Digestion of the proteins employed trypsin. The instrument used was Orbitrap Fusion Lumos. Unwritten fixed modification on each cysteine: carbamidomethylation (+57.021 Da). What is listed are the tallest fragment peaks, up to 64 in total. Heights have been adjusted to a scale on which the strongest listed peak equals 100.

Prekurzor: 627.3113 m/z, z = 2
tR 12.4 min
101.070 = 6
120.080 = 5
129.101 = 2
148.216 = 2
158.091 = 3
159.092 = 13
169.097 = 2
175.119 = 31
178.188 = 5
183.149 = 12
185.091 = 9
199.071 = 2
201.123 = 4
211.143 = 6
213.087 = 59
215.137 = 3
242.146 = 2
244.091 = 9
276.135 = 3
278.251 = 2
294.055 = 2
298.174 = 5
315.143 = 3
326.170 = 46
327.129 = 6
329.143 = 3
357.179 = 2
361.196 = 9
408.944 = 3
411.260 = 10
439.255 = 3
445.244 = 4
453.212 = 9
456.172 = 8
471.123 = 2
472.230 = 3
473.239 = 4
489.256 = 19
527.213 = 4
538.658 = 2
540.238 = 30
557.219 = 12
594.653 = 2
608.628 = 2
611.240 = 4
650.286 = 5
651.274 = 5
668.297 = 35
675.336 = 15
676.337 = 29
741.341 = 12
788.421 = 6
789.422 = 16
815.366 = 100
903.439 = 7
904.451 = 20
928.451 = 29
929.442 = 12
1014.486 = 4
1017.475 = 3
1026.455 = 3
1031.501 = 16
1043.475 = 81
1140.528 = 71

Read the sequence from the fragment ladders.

For precursor m/z 627.3113 and charge 2+: neutral mass 1252.608 Da.

From the C-terminus, the y series, with water plus one proton (19.018) as its origin:
y1 175.119: +156.101 = R
y3 453.212: +278.093 = a mass that would fit D + Y, or F + M, or M + M(+15.99)
y4 540.238: +87.026 = S
y5 668.297: +128.059 = Q
y6 815.366: +147.069 = F
y7 928.451: +113.085 = L/I
y8 1043.475: +115.024 = D
y9 1140.528: +97.053 = P
From the last y ion up to MH+: 113.09 = L/I

Stepping through the b ions from the N-terminus, beginning from a proton (1.007):
b2 211.143: +210.136 = a mass that would fit L/I + P
b3 326.170: +115.027 = D
b4 439.255: +113.085 = L/I

Putting the steps together: LPDLFQS<278.093>R. This is not a full sequence. L is written for L/I.

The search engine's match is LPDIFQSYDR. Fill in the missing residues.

- YD: calculated 278.090, observed 278.093
The peptide's calculated mass is 1252.609 Da.

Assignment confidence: 0.99
Fragment matches:
ion	m/z
imm(Q)	101.070
imm(F)	120.080
y1-NH3	158.091
y1	175.119
a2	183.149
int PD-CO	185.091
b2	211.143
int PD	213.087
int FQ	276.135
a3	298.174
b3	326.170
a4	411.260
b4	439.255
y3	453.212
int PDIF	473.239
y4	540.238
y5-H2O	650.286
y5-NH3	651.274
y5	668.297
y6	815.366
y7	928.451
y8-NH3	1026.455
y8	1043.475
y9	1140.528